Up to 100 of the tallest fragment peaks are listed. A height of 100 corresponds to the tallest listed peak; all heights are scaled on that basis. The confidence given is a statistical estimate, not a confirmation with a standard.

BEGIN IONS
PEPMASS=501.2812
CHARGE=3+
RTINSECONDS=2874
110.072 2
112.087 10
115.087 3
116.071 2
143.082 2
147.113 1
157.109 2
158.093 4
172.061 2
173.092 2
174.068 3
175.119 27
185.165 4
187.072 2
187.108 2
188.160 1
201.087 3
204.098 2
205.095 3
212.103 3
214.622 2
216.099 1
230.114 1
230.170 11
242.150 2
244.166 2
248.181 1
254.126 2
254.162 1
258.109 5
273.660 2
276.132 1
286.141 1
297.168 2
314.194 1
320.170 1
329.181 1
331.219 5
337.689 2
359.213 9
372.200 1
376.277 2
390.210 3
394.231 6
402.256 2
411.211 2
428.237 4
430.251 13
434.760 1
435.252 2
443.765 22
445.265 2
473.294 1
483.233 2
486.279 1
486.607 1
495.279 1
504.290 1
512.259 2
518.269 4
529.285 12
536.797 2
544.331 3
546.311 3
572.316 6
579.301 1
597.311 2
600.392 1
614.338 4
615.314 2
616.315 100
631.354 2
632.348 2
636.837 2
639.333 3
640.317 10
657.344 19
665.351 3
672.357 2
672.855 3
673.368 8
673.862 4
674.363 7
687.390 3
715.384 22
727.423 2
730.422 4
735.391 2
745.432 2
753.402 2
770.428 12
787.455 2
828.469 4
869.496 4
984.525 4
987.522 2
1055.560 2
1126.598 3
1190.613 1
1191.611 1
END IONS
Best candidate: [TMT6plex]-EAADVLQTNRR, probability 99%
Modified residues: a TMT 6/10/11-plex tag on the N-terminus | Mass error: +0.4 ppm | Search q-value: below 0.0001 | Taxon: Drosophila melanogaster | Precursor neutral mass: 1500.822 Da
Labelled peaks: imm R-NH3 (112.087); internal AA-CO (115.087); internal AA (143.082); y1-H2O (157.109); y1-NH3 (158.093); y1 (175.119); internal AD (187.072); internal QT-H2O (212.103); y3-NH3++ (214.622); internal TN (216.099); internal QT (230.114); whole tag (230.170); internal LQ (242.150); internal AAD (258.109); y4++ (273.660); internal ADV (286.141); y2-NH3 (314.194); y2 (331.219); y5++ (337.689); b1 (359.213); internal TNR (372.200); y6++ (394.231); a2 (402.256); y3-NH3 (428.237); b2 (430.251); y7-H2O++ (434.760); y7-NH3++ (435.252); y7++ (443.765); y3 (445.265); a3 (473.294); parent-H2O+++ (495.279); y4-NH3 (529.285); y9++ (536.797); y4 (546.311); y10++ (572.316); b4 (616.315); y5-NH3 (657.344); a5 (687.390); b5 (715.384); y6-NH3 (770.428); y6 (787.455); b6 (828.469); y7-NH3 (869.496); y8-NH3 (984.525); y9-NH3 (1055.560); y10-NH3 (1126.598)

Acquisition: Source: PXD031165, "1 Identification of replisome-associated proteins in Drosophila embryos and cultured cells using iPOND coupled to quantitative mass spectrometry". The analysed material came from Drosophila melanogaster. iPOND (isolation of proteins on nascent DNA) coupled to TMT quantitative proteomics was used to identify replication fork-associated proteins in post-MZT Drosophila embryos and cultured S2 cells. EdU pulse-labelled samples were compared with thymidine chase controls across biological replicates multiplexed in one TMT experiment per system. Recorded for this sample: extract: iPOND streptavidin pull-down of EdU-labelled nascent chromatin; multiplexed conditions: EdU pulse and thymidine chase replicates. The sample was digested using trypsin. Fragmentation by HCD.